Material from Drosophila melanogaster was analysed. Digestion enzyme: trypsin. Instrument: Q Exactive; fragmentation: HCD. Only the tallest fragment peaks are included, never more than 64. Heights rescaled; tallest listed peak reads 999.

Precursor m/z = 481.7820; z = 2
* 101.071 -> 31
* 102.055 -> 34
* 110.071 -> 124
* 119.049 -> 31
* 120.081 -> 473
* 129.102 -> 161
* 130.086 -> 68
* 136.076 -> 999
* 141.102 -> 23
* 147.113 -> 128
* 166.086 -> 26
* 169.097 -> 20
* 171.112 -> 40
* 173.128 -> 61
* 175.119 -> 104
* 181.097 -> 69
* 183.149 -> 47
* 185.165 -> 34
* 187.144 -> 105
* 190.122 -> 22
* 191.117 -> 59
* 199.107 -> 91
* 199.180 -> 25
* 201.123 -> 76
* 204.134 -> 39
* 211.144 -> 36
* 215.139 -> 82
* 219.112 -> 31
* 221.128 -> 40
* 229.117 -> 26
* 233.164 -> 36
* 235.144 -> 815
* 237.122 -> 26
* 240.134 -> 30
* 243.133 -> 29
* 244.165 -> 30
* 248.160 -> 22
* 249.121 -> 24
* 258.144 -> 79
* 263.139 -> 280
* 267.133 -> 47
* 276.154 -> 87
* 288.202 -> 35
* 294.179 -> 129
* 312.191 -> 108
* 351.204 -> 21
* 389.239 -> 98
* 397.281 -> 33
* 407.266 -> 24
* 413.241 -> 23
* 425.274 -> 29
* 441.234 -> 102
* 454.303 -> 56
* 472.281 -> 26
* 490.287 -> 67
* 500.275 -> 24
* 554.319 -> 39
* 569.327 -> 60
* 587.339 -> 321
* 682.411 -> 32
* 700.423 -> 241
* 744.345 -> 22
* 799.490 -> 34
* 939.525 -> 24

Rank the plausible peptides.
YVLPTIEK - very high, 99%

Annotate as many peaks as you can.
136.08 (imm Y) | 235.14 (a2) | 587.34 (y5) | 263.14 (b2) | 700.42 (y6) | 129.10 (y1-H2O) | 294.18 (internal LPT-H2O) | 147.11 (y1) | 312.19 (internal LPT) | 187.14 (internal TI-CO) | 441.23 (internal PTIE) | 389.24 (y3) | 199.11 (internal PT) | 276.15 (y2) | 215.14 (internal TI) | 258.14 (y2-H2O) | 181.10 (internal PT-H2O) | 130.09 (y1-NH3) | 490.29 (y4) | 569.33 (y5-H2O) | 183.15 (internal LP-CO) | 171.11 (internal PT-CO) | 211.14 (internal LP) | 102.06 (imm E) | 799.49 (y7) | 682.41 (y6-H2O) | 243.13 (internal IE) | 425.27 (internal LPTI) | 472.28 (y4-H2O)

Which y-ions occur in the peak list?
y1, y2, y3, y4, y5, y6 and y7.